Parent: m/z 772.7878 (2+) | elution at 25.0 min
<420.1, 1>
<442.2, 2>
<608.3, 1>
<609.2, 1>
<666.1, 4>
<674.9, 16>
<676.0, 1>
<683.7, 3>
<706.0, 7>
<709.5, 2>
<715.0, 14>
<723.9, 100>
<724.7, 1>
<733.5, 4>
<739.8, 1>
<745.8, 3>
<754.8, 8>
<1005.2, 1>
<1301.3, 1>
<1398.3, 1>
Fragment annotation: p-H3PO4++ at 723.9 | b4-H3PO4+ at 442.2 | b5-H3PO4+ at 609.2 | b12+ at 1398.3
Candidate: SRS[+79.9663]ES[+79.9663]ETSTMAAK
Confidence in the match: 65%
Alternative assignments: S[+79.9663]RSES[+79.9663]ETSTMAAK 25%
The peaks do not settle the modification site.
Precursor neutral mass: 1543.561 Da

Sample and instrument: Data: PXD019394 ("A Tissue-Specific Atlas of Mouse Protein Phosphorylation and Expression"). Source species: Mus musculus. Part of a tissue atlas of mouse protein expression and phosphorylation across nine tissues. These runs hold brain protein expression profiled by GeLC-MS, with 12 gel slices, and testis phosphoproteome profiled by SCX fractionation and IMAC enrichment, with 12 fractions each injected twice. Conditions of this sample: run type: fraction series; material: testis; extract: phosphopeptides, SCX-IMAC enrichment; fraction: 5. Proteins were subjected to digestion with trypsin. Instrument and fragmentation method: LTQ Orbitrap, CID. Fragment masses are of low resolution, good to about 0.5 m/z.